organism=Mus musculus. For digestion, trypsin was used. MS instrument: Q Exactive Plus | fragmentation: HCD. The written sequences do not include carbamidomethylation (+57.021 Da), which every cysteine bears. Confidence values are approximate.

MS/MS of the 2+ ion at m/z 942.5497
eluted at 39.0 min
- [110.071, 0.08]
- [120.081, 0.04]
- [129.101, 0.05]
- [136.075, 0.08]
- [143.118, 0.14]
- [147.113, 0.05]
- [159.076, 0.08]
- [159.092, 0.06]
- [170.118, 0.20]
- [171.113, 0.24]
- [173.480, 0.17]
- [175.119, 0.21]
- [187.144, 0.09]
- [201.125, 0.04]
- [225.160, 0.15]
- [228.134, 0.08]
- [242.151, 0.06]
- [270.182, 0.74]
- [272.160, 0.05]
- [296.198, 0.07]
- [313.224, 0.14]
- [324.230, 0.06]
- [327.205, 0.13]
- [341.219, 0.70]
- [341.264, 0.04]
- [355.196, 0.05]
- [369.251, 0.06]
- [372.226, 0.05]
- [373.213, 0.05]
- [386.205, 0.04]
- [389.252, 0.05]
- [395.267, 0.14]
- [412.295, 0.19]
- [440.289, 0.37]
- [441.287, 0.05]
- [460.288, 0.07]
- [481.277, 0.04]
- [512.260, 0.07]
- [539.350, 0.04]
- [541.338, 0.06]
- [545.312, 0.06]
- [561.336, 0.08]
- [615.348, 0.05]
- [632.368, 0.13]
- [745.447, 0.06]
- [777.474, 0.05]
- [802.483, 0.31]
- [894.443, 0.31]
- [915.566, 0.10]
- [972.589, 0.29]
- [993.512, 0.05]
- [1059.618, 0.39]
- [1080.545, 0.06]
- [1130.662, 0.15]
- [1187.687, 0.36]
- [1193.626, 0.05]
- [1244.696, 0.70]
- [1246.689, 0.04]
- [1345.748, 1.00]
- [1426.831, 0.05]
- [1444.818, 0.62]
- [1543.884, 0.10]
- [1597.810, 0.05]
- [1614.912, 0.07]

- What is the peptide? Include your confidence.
  GLVAVVTGGASGLGLATAK(+86.04)R (confidence 90%)

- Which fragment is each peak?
  - 143.118: a2
- 159.076: int TG
- 171.113: b2
- 175.119: y1
- 201.125: int VT
- 228.134: int GLG
- 242.151: int GLA
- 270.182: b3
- 313.224: a4
- 341.219: b4
- 369.251: int VAVV
- 372.226: y2-NH3
- 389.252: y2
- 412.295: a5
- 440.289: b5
- 460.288: y3
- 539.350: b6
- 561.336: y4
- 615.348: y5-NH3
- 632.368: y5
- 802.483: y7
- 915.566: y8
- 972.589: y9
- 1059.618: y10
- 1130.662: y11
- 1187.687: y12
- 1244.696: y13
- 1345.748: y14
- 1444.818: y15
- 1543.884: y16
- 1614.912: y17

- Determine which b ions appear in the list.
  b2, b3, b4, b5 and b6.

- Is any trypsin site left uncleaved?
  No.

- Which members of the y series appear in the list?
  y1, y2, y3, y4, y5, y7, y8, y9, y10, y11, y12, y13, y14, y15, y16 and y17.